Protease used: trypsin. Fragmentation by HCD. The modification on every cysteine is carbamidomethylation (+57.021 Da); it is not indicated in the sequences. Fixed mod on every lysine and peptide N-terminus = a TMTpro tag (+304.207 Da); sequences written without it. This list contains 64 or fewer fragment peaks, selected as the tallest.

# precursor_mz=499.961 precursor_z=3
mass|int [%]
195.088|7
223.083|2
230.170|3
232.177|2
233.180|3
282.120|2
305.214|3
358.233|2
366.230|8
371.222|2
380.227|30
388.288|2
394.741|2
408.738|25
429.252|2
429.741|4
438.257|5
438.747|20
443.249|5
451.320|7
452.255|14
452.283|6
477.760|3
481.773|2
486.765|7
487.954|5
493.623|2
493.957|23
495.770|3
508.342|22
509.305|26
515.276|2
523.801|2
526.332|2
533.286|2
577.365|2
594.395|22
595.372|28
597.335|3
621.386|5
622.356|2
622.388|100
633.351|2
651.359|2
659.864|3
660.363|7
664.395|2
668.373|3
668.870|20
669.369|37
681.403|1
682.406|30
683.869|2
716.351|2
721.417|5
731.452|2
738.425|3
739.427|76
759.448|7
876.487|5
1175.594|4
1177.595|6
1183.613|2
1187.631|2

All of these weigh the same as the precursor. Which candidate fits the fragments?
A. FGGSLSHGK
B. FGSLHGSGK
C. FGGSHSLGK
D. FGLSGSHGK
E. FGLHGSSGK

Best fit: E

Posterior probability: 99%
Assignments: {"internal-HG": 195.088, "internal-HGS": 282.120, "tag ion": 305.214, "b4-H2O 2+": 371.222, "b4 2+": 380.227, "b5 2+": 408.738, "y6-H2O 2+": 429.741, "y6 2+": 438.747, "b6-H2O 2+": 443.249, "y1": 451.320, "b6 2+": 452.255, "b1": 452.283, "b7-H2O 2+": 486.765, "prec-H2O 3+": 493.957, "b7 2+": 495.770, "y2": 508.342, "b2": 509.305, "b8-H2O 2+": 515.276, "y8 2+": 523.801, "y3-H2O": 577.365, "a3": 594.395, "y3": 595.372, "b3": 622.388, "y4-H2O": 664.395, "y4": 682.406, "y5-H2O": 721.417, "a4": 731.452, "y5": 739.427, "b4": 759.448, "y6": 876.487}